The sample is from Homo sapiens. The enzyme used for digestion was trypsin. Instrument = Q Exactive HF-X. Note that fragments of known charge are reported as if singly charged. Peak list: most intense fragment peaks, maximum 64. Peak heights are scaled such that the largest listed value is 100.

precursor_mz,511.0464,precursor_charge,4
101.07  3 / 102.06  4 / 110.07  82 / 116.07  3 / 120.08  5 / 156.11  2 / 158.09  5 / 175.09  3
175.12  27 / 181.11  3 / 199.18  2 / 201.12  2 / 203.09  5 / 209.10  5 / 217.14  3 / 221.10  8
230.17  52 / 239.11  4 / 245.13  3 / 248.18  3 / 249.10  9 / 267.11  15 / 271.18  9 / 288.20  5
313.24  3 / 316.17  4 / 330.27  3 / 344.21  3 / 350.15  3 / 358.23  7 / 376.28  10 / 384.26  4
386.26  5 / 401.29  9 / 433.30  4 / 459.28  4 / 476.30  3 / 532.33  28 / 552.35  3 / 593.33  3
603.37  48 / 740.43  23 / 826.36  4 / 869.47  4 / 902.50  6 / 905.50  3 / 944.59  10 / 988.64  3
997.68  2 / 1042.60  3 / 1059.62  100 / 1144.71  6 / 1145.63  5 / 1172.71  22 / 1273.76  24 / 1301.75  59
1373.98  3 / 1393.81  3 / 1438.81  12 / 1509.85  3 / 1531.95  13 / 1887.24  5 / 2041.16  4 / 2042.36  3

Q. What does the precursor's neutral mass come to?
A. In daltons, 2040.156, from (m/z − 1.00728) × 4.

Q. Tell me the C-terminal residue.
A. That is arginine (R).

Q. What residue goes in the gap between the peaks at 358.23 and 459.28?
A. Difference 101.05, in line with threonine (T) (residue mass 101.05).

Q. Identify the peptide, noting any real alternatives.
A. (+229.16)-QTQK(+229.16)DLEHAMLLR (prob. 0.99)

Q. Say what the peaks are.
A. 175.12 (y1 +R); 288.20 (y2 +L); 401.29 (y3 +L); 532.33 (y4 +M); 603.37 (y5 +A); 740.43 (y6 +H); 869.47 (y7 +E); 358.23 (b1 +(+229.16)-Q); 459.28 (b2 +T); 944.59 (b4 +QK(+229.16)); 1059.62 (b5 +D); 1172.71 (b6 +L); 1301.75 (b7 +E); 1438.81 (b8 +H); 1509.85 (b9 +A); 158.09 (y1-NH3); 271.18 (y2-NH3); 384.26 (y3-NH3); 1042.60 (b5-NH3); 1144.71 (a6); 1273.76 (a7); 2041.16 (prec); 175.09 (int. AM-CO); 181.11 (int. HA-CO); 203.09 (int. AM); 209.10 (int. HA); 217.14 (int. ML-CO); 239.11 (int. EH-CO); 245.13 (int. ML); 249.10 (int. EH-H2O); 267.11 (int. EH); 316.17 (int. AML); 101.07 (immonium Q); 102.06 (immonium E); 110.07 (immonium H); 230.17 (whole tag)

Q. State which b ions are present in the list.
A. b1, b2, b4, b5, b6, b7, b8 and b9.

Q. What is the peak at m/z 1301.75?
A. Ion b7 is the peak at m/z 1301.75: the first 7 residues (QTQKDLE), charge 1+.

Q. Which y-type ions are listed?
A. y1, y2, y3, y4, y5, y6 and y7.